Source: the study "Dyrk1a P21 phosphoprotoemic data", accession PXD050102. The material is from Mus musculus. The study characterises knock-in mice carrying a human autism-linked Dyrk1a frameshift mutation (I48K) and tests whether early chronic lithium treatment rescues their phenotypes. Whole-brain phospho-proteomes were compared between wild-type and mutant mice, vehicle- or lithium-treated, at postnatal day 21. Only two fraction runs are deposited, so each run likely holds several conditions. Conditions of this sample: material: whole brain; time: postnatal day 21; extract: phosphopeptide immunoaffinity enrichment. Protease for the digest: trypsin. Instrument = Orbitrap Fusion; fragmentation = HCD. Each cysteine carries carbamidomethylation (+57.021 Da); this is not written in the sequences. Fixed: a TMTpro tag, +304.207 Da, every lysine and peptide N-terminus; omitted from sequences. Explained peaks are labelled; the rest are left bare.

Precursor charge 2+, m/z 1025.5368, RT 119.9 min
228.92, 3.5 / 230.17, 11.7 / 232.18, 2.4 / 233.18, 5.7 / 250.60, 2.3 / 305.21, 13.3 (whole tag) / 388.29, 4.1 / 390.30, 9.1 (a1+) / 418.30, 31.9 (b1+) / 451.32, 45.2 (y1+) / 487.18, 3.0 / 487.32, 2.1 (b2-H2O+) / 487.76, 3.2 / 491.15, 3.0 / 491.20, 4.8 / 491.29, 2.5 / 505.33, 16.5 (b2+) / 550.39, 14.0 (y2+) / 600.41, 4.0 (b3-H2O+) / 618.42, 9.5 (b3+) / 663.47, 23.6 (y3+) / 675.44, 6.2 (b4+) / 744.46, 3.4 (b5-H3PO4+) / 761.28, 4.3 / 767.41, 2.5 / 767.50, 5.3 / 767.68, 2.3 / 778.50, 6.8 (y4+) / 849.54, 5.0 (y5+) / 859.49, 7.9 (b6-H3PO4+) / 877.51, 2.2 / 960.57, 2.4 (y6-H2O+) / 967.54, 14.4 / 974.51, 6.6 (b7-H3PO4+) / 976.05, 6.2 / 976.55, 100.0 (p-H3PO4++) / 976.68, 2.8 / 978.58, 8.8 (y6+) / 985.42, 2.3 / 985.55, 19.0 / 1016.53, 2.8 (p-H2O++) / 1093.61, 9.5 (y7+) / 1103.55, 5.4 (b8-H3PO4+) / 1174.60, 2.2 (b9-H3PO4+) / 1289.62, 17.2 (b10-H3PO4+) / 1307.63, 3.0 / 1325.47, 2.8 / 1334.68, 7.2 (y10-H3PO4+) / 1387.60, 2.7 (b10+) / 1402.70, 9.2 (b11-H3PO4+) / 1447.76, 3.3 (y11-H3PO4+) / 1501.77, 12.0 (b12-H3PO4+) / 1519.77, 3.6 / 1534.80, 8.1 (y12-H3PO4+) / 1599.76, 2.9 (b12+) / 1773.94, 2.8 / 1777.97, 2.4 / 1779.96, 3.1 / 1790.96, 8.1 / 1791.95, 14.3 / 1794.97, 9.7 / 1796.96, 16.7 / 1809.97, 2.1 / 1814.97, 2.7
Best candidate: LSLGS(ph)DDEADLVK
Posterior probability: 99%
Lower-ranked matches: nothing close
Modified residues: phosphorylation on S5; Formula: C73[13C]14H147N16[15N]4O33P; Explained intensity: 69%; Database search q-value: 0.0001; Precursor neutral mass: 2049.059 Da; Order taken from the database: S5-D6